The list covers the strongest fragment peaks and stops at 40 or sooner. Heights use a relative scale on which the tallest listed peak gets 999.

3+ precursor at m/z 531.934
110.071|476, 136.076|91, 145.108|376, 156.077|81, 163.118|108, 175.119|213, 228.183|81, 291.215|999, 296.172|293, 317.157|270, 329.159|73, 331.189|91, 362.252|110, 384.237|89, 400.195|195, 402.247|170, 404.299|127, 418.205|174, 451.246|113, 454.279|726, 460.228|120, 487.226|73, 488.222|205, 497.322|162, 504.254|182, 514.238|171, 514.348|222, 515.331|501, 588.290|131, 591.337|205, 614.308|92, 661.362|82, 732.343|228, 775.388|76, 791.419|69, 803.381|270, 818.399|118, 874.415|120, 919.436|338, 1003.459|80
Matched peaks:
y1	291.215
y2	454.279
y3	591.337
y3++	296.172
y5	791.419
b1	331.189
b2	460.228
b3	588.290
b5	732.343
b6	803.381
b7	874.415
b8	1003.459
a6	775.388
imm H	110.071
imm Y	136.076
intact tag	145.108
Sequences that fit:
* [iTRAQ4plex]-WEQSGAAEHYK[iTRAQ4plex] (0.99)
Molecular formula: C66[13C]6H104N18[15N]2O21
Explained intensity: 52%
Bonds covered: 9 of 10
Source protein: H-2 class I histocompatibility antigen, D-B alpha chain (H2-D1, P01899)
Residues: 171-181

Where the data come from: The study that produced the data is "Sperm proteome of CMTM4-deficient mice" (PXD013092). The sample was sourced from Mus musculus. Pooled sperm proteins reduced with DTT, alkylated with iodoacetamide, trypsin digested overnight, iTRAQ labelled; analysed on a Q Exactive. Sample conditions: material: sperm; itraq mix: Cmtm4 knockout and wild type. Proteolysis was carried out with trypsin. The instrument in this experiment was Q Exactive.